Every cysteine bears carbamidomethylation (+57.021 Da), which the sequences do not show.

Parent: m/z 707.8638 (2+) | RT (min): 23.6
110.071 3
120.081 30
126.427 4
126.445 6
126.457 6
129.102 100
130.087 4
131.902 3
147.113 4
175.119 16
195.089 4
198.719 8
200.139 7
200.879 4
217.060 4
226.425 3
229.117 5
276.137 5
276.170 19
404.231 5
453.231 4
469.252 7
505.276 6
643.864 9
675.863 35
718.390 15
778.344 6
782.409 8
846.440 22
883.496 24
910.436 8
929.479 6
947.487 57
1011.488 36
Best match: AGFKTQSM(ox)LLM(ox)R (high, 90%)
Elemental formula: C60H103N17O18S2 | Calculated mass: 1413.7108 Da | Share of listed intensity explained: 32% | Bond coverage: 4 of 11 | Protein match: Importin N-terminal domain-containing protein (SMACR_02502, A0A8S8ZG42) | Precursor neutral mass: 1413.713 Da | Stretches of unproven order: A1-F3, Q6-M11
Peak identities:
- 175.12: y1
- 910.44: y7
- 1011.49: y8
- 276.14: b3
- 404.23: b4
- 505.28: b5
- 718.39: y6-CH4SO
- 675.86: parent-CH4SO²⁺
- 120.08: imm. F

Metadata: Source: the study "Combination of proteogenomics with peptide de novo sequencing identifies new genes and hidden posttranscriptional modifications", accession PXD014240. The origin of the sample is Sordaria macrospora. Experimental condition: strain: R19027 (wild type); genotype: wild type; genome: PRJNA391581; material: mycelium; time: 7 days; medium: BMM liquid medium; method: trypsin digestion, pH 8. Protein cleavage by trypsin.